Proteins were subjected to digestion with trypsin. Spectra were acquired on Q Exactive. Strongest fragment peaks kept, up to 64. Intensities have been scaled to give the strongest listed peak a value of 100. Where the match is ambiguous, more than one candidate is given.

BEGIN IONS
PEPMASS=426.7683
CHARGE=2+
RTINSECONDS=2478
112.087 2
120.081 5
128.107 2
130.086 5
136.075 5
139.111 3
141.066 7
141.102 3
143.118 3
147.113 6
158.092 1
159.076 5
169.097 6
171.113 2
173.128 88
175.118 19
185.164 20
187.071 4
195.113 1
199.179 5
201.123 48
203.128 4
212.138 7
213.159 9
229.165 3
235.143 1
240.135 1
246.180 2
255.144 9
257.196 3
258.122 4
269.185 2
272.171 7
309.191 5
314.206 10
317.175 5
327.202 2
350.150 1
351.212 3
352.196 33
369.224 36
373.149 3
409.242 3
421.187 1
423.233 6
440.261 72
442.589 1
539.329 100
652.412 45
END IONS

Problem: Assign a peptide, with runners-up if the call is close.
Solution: SLIVAPPR (firm, 99%)

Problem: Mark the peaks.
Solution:
mz,ion
112.087,imm R-NH3
141.102,int. AP-CO
143.118,int. VA-CO
158.092,y(1)-NH3+
169.097,int. AP
171.113,int. VA
173.128,a(2)+
175.118,y(1)+
185.164,int. IV-CO
195.113,int. PP
201.123,b(2)+
213.159,int. IV
255.144,y(2)-NH3+
272.171,y(2)+
314.206,b(3)+
351.212,y(3)-H2O+
352.196,y(3)-NH3+
369.224,y(3)+
423.233,y(4)-NH3+
440.261,y(4)+
539.329,y(5)+
652.412,y(6)+

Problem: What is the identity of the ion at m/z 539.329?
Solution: The peak at m/z 539.329 is assigned to y(5)+, which represents the last 5 residues (VAPPR), charge 1+.

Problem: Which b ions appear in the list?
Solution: b2 and b3.